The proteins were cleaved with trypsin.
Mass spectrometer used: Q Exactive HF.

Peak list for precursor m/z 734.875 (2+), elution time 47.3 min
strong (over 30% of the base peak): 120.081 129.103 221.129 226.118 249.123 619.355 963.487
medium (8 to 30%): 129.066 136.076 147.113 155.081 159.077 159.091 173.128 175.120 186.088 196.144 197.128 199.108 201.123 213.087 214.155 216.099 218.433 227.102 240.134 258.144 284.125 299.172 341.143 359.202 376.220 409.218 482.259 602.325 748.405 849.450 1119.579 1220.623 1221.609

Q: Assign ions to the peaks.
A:
* 409.218 = y3
* 619.355 = y5
* 748.405 = y6
* 849.450 = y7
* 963.487 = y8
* 1119.579 = y10
* 1220.623 = y11
* 249.123 = b2
* 602.325 = y5-NH3
* 221.129 = a2
* 159.077 = int TG
* 199.108 = int EP-CO
* 216.099 = int NT
* 227.102 = int EP
* 240.134 = int TGV-H2O
* 258.144 = int TGV
* 120.081 = imm(F)
* 136.076 = imm(Y)

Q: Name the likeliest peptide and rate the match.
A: {"TFTGVNTEPIARY": "99%"}

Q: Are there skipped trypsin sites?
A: Cleavage was missed after R12, for a total of 1.